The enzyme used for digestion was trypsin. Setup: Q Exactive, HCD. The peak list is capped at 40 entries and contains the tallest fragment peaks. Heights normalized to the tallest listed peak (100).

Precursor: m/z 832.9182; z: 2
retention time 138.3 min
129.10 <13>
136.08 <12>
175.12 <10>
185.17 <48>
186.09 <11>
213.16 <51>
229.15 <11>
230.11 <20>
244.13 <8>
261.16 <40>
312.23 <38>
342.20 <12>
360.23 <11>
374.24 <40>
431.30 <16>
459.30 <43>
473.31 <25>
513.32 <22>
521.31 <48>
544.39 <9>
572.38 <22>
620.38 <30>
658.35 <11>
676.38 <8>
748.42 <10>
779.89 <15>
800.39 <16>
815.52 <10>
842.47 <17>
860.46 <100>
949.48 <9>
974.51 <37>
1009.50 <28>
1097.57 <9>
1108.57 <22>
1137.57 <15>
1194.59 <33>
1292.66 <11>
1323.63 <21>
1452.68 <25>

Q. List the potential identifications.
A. LVEEGYNPSYGARPL
Confidence: high, 99%

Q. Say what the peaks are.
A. 136.08 (immonium Y), 185.17 (a2), 213.16 (b2), 229.15 (y2), 342.20 (b3), 513.32 (y5), 676.38 (y6), 860.46 (y8), 974.51 (y9), 1137.57 (y10), 1194.59 (y11), 1323.63 (y12), 1452.68 (y13)

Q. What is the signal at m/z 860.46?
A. Peak m/z 860.46 -> y8: the last 8 residues (PSYGARPL), charge 1+.

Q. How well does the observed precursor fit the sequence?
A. Error +0.8 ppm vs. calculated m/z 832.9176.

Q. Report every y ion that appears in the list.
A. y2, y5, y6, y8, y9, y10, y11, y12 and y13.